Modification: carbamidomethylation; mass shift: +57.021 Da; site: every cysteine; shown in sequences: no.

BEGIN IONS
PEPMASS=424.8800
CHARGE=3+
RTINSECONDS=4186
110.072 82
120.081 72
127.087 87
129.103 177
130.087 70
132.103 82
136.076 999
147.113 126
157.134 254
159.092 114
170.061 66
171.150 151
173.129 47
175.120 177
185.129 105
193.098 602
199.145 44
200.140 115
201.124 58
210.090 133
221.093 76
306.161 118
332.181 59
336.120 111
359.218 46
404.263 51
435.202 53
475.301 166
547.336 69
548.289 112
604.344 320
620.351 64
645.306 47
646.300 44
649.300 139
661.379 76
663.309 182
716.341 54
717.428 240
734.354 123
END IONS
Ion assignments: 175.12: y1 +R, 404.26: y3 +TK, 475.30: y4 +A, 604.34: y5 +E, 717.43: y6 +L, 359.22: y6++, 221.09: b2 +GY, 336.12: b3 +D, 193.10: a2, 136.08: immonium Y
Candidate: GYDGYLEATKR (high)
PTMs: none
Formula: C56H85N15O19
Precursor mass error: +2.8 ppm
Backbone bonds with an ion: 7 of 10
Source protein: Sphingosine-1-phosphate lyase (Sply, Q9V7Y2)
Order not shown by the fragments: G1-Y2, G4-Y5, T9-K10

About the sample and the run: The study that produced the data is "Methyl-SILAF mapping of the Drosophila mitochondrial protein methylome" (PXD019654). Species of origin: Drosophila melanogaster. The proteins were cleaved with trypsin. Frag. method: HCD.